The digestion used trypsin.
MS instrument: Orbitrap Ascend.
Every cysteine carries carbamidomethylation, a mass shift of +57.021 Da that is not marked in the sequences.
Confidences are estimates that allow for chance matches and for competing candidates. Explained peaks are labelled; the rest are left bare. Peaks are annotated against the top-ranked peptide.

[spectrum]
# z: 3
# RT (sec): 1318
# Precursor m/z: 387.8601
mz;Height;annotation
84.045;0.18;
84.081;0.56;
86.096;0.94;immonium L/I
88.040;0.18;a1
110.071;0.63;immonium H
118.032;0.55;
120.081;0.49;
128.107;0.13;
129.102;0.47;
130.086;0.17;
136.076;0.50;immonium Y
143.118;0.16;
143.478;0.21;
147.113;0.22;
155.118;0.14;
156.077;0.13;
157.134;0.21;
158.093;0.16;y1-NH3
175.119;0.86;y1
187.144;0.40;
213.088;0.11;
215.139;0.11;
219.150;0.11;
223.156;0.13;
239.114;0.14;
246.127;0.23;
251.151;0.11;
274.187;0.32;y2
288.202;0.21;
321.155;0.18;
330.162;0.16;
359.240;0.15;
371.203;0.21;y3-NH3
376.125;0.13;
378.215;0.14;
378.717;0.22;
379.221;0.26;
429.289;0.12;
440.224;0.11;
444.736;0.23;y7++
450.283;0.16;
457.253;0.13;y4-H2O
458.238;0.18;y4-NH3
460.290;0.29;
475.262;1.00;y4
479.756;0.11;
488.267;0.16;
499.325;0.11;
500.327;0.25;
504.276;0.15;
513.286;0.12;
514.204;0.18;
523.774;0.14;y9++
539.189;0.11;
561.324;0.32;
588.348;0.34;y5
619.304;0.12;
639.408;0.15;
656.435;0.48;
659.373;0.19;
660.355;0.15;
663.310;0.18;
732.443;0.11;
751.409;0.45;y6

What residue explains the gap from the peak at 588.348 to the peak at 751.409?
Gap 163.061: tyrosine (Y), residue mass 163.063.

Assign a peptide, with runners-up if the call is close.
DGTHYLSNVR
Match confidence: very high
Other contenders: none in contention

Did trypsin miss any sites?
None.

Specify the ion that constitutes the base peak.
The peak at m/z 475.262 belongs to y4, i.e. the last 4 residues (SNVR), charge 1+.

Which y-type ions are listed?
y1, y2, y4, y5, y6, y7 and y9.

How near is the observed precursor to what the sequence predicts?
Error in ppm: +0.9 (calculated m/z 387.8598).